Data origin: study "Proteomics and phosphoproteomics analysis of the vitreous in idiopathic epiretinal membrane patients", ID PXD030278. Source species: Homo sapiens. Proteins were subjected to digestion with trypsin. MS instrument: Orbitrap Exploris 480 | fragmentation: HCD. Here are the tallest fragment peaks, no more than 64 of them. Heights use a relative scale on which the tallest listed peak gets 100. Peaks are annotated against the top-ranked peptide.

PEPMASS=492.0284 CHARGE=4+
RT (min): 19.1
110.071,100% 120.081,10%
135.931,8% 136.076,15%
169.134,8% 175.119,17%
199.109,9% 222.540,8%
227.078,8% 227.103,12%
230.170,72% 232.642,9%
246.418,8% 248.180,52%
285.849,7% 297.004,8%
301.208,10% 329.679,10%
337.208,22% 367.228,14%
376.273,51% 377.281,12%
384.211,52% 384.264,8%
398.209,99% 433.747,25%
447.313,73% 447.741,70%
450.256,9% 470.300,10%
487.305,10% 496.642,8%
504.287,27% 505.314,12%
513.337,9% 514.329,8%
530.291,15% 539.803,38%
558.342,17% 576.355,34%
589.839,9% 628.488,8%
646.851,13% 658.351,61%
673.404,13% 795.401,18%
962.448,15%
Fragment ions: {"y2": 447.313, "y3": 576.355, "y4": 673.404, "y4++": 337.208, "b1": 367.228, "b2": 530.291, "b3": 658.351, "b3++": 329.679, "b4": 795.401, "b4++": 398.209, "b5++": 447.741, "b6++": 504.287, "b7++": 539.803, "b9++": 646.851, "y3-H2O": 558.342, "internal-PE-CO": 199.109, "internal-PE": 227.103, "internal-EK[TMT6plex]": 487.305, "immonium H": 110.071, "immonium Y": 136.076, "intact tag": 230.170}
Assignment: [TMT6plex]-HYQHVLAVDPEK[TMT6plex]A
How sure: near certain
Runners-up: none found
Chemical formula: C84[13C]8H143N21[15N]2O24
Intensity explained: 66%
Backbone bonds with an ion: 10 of 12
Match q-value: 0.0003
Protein match: Amyloid beta precursor like protein 2 (APLP2, Q06481)
Species: Homo sapiens
Measured neutral mass: 1964.084 Da
Order not shown by the fragments: V8-D9, K12-A13